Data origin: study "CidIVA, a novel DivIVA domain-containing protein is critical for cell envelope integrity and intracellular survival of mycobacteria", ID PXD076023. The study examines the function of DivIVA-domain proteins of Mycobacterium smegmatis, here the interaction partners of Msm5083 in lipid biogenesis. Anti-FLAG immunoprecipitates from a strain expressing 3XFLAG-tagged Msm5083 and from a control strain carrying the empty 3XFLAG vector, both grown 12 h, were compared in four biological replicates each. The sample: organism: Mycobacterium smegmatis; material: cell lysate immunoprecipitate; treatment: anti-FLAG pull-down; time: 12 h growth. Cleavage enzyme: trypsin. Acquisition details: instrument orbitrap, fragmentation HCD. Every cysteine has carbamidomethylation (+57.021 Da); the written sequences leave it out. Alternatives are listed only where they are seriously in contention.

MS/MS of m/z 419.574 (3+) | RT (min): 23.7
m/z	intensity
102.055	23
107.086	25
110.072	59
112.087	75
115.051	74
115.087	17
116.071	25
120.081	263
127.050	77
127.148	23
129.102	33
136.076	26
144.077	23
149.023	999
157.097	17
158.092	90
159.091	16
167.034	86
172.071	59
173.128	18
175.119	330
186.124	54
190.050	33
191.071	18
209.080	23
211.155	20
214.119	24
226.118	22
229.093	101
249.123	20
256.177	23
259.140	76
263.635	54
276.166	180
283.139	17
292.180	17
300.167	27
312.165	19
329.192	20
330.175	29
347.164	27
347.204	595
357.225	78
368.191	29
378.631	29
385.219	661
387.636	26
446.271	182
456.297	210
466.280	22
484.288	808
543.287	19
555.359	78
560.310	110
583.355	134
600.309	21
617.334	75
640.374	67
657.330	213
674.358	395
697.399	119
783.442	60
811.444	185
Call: RVEVVGGNVATR
Estimated confidence: 0.99
Lower-ranked matches: nothing close
Modified residues: none | Monoisotopic mass: 1255.6997 Da | Bonds covered: 10 of 11 | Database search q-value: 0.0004 | Measured neutral mass: 1255.700 Da | Specificity: one end was not made by the enzyme
Peak assignments: 484.288 (b4); 385.219 (b3); 347.204 (y3); 674.358 (y7); 175.119 (y1); 120.081 (b2-NH3++); 657.330 (y7-NH3); 811.444 (b8); 446.271 (y4); 276.166 (y2); 583.355 (b5); 697.399 (b7); 560.310 (y5); 229.093 (internal GGN); 158.092 (y1-NH3); 357.225 (a3); 555.359 (a5); 259.140 (y2-NH3); 112.087 (imm. R-NH3); 617.334 (y6); 115.051 (internal GG); 640.374 (b6); 783.442 (a8); 172.071 (internal GN); 186.124 (internal NV-CO); 129.102 (internal VG-CO); 330.175 (y3-NH3); 368.191 (b3-NH3); 300.167 (y6-H2O++); 214.119 (internal NV); 144.077 (internal GN-CO); 102.055 (imm. E); 256.177 (b2); 466.280 (b4-H2O); 600.309 (y6-NH3); 329.192 (y3-H2O); 543.287 (y5-NH3); 157.097 (internal VG); 292.180 (b5++)